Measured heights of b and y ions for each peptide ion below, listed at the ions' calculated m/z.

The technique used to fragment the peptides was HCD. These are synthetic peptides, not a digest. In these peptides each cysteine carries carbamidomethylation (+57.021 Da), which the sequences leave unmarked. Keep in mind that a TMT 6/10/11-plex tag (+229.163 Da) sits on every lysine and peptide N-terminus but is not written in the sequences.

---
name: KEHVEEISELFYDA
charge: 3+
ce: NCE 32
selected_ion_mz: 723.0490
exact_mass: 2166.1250
masses: [205.082, 368.145, 427.268, 476.803, 541.324, 605.845, 662.387, 705.903, 716.471, 770.425, 826.967, 900.501]
heights: [80, 50, 20, 40, 60, 210, 230, 130, 10, 999, 619, 110]
annotation: ["y2", "y3", "b3 2+", "b4 2+", "b5 2+", "b6 2+", "b7 2+", "b8 2+", "b2", "b9 2+", "b10 2+", "b11 2+"]

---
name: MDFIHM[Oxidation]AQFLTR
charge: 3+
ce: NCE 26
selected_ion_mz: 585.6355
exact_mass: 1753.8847
masses: [175.119, 276.167, 389.251, 437.228, 441.729, 476.238, 510.258, 510.746, 536.319, 546.264, 566.800, 610.294, 623.306, 640.334, 664.378, 683.828, 697.848, 735.415, 736.390, 740.370, 790.894, 873.449, 882.450, 1019.509, 1020.484]
heights: [110, 50, 70, 859, 70, 280, 649, 859, 180, 220, 30, 190, 330, 220, 260, 110, 10, 659, 999, 70, 40, 80, 450, 90, 40]
annotation: ["y1", "y2", "y3", "b5 2+", "y7 2+", "b2", "y8 2+", "b6 2+", "y4", "b7 2+", "y9 2+", "b8 2+", "b3", "y10 2+", "y5", "b9 2+", "y11 2+", "y6", "b4", "b10 2+", "b11 2+", "b5", "y7", "y8", "b6"]

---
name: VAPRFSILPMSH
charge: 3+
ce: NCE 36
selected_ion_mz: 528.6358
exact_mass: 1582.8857
masses: [156.077, 243.109, 327.218, 329.239, 400.276, 444.269, 471.202, 500.811, 557.353, 605.879, 671.399, 714.915, 1113.698]
heights: [999, 340, 40, 40, 40, 40, 90, 160, 490, 340, 330, 240, 70]
annotation: ["y1", "y2", "b4 2+", "b1", "b2", "b6 2+", "y4", "b7 2+", "b8 2+", "b9 2+", "b10 2+", "b11 2+", "b8"]

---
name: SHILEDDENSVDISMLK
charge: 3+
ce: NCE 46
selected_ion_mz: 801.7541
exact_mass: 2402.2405
masses: [227.634, 284.176, 317.202, 340.718, 376.276, 405.240, 454.261, 462.753, 489.360, 520.267, 567.345, 584.788, 620.400, 680.429, 685.325, 707.432, 809.472, 820.516, 924.499, 935.543, 1014.493, 1039.526, 1168.568]
heights: [60, 120, 210, 60, 410, 60, 999, 70, 220, 110, 430, 30, 80, 150, 10, 160, 60, 30, 50, 30, 10, 70, 20]
annotation: ["b2 2+", "b3 2+", "b1", "b4 2+", "y1", "b5 2+", "b2", "b6 2+", "y2", "b7 2+", "b3", "b8 2+", "y3", "b4", "b10 2+", "y4", "b5", "y5", "b6", "y6", "b16 2+", "b7", "b8"]

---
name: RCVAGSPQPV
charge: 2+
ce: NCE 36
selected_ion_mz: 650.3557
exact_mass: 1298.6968
masses: [118.086, 215.139, 386.271, 387.218, 430.734, 440.250, 479.261, 543.290, 591.816, 645.370, 716.407, 773.429, 860.461, 957.514, 1085.572]
heights: [10, 999, 30, 30, 190, 30, 120, 779, 40, 20, 40, 60, 190, 50, 539]
annotation: ["y1", "y2", "b1", "b5 2+", "b6 2+", "y4", "b7 2+", "b8 2+", "b9 2+", "b3", "b4", "b5", "b6", "b7", "b8"]

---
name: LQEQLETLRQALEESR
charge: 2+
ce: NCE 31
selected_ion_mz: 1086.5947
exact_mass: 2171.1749
masses: [175.119, 262.151, 343.254, 391.194, 471.313, 520.236, 600.355, 633.320, 704.357, 728.414, 786.921, 826.980, 832.416, 841.498, 851.442, 891.502, 915.471, 956.023, 970.541, 988.517, 999.539, 1071.588, 1184.672, 1202.649, 1340.774, 1781.996, 1911.038, 1998.071]
heights: [300, 999, 237, 337, 100, 50, 250, 37, 125, 137, 287, 62, 137, 125, 75, 62, 62, 112, 350, 62, 325, 187, 87, 237, 112, 125, 162, 50]
annotation: ["y1", "y2", "b1", "y3", "b2", "y4", "b3", "y5", "y6", "b4", "y13 2+", "b12 2+", "y7", "b5", "y14 2+", "b13 2+", "y15 2+", "b14 2+", "b6", "y8", "b15 2+", "b7", "b8", "y10", "b9", "b13", "b14", "b15"]

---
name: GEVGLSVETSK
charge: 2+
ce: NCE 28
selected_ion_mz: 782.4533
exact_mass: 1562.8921
masses: [287.192, 376.276, 416.234, 463.308, 515.303, 564.355, 572.324, 685.408, 693.398, 772.440, 792.466, 871.509, 879.498, 992.583, 1000.551, 1049.604, 1101.599, 1148.672, 1188.631]
heights: [210, 460, 999, 370, 649, 519, 280, 460, 350, 190, 150, 100, 270, 50, 130, 180, 30, 50, 10]
annotation: ["b1", "y1", "b2", "y2", "b3", "y3", "b4", "b5", "y4", "b6", "y5", "b7", "y6", "y7", "b8", "y8", "b9", "y9", "b10"]

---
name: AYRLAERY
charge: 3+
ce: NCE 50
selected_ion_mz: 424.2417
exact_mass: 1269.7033
masses: [182.081, 301.207, 310.690, 338.182, 367.232, 402.750, 404.227, 464.271, 467.225, 467.271, 538.262, 620.372, 651.346]
heights: [80, 999, 330, 190, 30, 60, 90, 340, 70, 60, 280, 40, 170]
annotation: ["y1", "b1", "b3 2+", "y2", "b4 2+", "b5 2+", "y6 2+", "b2", "y3", "b6 2+", "y4", "b3", "y5"]

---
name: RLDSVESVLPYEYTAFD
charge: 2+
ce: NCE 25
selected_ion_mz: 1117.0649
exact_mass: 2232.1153
masses: [281.113, 614.382, 614.859, 616.261, 663.385, 744.917, 809.438, 890.970, 929.525, 941.493, 977.012, 1005.420, 1050.546, 1115.626, 1228.710, 1488.826, 1617.869]
heights: [120, 210, 80, 70, 60, 90, 370, 410, 100, 609, 999, 609, 789, 230, 959, 70, 90]
annotation: ["y2", "b3", "b9 2+", "y5", "b10 2+", "b11 2+", "b12 2+", "b13 2+", "b6", "b14 2+", "b15 2+", "y8", "b16 2+", "b8", "b9", "b11", "b12"]

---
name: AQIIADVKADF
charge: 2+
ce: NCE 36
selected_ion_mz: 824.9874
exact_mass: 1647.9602
masses: [301.207, 429.266, 542.350, 649.416, 655.434, 684.934, 709.408, 726.471, 742.448, 808.477, 841.498, 923.504, 940.567, 994.541, 1107.625, 1220.709, 1348.767]
heights: [307, 505, 406, 351, 296, 165, 176, 154, 999, 395, 494, 132, 154, 241, 209, 77, 66]
annotation: ["b1", "b2", "b3", "b8 2+", "b4", "b9 2+", "y4", "b5", "b10 2+", "y5", "b6", "y6", "b7", "y7", "y8", "y9", "y10"]